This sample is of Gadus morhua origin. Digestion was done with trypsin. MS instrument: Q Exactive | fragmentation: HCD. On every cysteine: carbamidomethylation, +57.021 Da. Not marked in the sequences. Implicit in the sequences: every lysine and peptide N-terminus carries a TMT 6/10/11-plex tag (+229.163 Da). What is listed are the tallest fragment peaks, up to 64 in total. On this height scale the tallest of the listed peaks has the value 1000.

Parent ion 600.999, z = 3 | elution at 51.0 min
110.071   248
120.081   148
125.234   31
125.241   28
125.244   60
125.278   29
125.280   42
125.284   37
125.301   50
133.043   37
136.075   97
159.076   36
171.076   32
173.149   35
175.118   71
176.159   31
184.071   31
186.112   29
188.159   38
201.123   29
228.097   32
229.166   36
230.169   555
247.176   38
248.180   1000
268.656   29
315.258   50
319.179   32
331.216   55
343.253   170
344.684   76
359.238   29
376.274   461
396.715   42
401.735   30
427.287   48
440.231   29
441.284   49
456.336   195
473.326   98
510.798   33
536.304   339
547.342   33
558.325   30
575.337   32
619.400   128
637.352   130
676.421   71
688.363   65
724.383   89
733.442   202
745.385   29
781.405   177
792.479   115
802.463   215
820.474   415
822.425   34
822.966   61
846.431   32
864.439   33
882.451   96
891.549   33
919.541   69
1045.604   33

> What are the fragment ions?
mz,ion
376.274,y1+
536.304,y2+
268.656,y2++
637.352,y3+
319.179,y3++
724.383,y4+
781.405,y5+
882.451,y6+
343.253,b1+
456.336,b2+
619.400,b3+
676.421,b4+
733.442,b5+
820.474,b6+
919.541,b7+
864.439,y6-H2O+
802.463,b6-H2O+
315.258,a1+
792.479,a6+
891.549,a7+
159.076,int TG
201.123,int VT
133.043,immonium C(cam)
136.075,immonium Y
230.169,cleaved tag

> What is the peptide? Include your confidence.
IIYGGSVTGSTCK
How sure: 0.90

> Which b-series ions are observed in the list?
b1, b2, b3, b4, b5, b6 and b7.

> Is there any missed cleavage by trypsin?
Missed sites: 0.